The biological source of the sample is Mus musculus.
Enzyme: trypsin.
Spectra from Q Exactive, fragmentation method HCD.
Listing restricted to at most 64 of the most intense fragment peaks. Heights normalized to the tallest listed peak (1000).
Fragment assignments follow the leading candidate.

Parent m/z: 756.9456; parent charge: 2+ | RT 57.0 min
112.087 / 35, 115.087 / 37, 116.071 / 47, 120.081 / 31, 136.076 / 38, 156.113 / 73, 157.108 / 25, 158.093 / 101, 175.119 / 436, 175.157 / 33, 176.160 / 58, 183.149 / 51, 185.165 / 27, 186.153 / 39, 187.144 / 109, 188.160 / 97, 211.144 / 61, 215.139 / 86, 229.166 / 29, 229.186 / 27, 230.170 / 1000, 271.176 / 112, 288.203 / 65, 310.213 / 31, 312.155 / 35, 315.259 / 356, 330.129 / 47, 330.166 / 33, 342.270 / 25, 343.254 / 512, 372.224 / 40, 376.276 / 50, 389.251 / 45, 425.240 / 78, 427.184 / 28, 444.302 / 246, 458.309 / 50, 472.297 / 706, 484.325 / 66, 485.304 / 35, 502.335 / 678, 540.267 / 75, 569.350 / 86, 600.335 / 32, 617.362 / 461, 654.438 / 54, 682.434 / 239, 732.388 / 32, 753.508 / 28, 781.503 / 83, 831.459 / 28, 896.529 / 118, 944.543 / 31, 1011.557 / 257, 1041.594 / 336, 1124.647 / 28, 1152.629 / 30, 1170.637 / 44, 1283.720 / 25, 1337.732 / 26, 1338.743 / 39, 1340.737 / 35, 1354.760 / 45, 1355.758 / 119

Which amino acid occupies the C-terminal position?
The residue is arginine (R).

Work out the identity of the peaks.
112.087 → imm. R-17
157.108 → y1-18
158.093 → y1-17
175.119 → y1
183.149 → PL-28 internal
187.144 → LT-28 internal
211.144 → PL internal
215.139 → LT internal
230.170 → tag ion
271.176 → y2-17
288.203 → y2
310.213 → PLV internal
312.155 → DLT-18 internal
315.259 → a1
330.129 → VDD internal
330.166 → DLT internal
343.254 → b1
372.224 → y3-17
389.251 → y3
425.240 → PLVD internal
444.302 → a2
472.297 → b2
484.325 → y4-18
485.304 → y4-17
502.335 → y4
540.267 → PLVDD internal
569.350 → b3
600.335 → y5-17
617.362 → y5
654.438 → a4
682.434 → b4
732.388 → y6
753.508 → a5
781.503 → b5
831.459 → y7
896.529 → b6
944.543 → y8
1011.557 → b7
1041.594 → y9
1124.647 → b8
1152.629 → y10-18
1170.637 → y10

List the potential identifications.
(+229.16)-LEPLVDDLTLR (confidence 99%)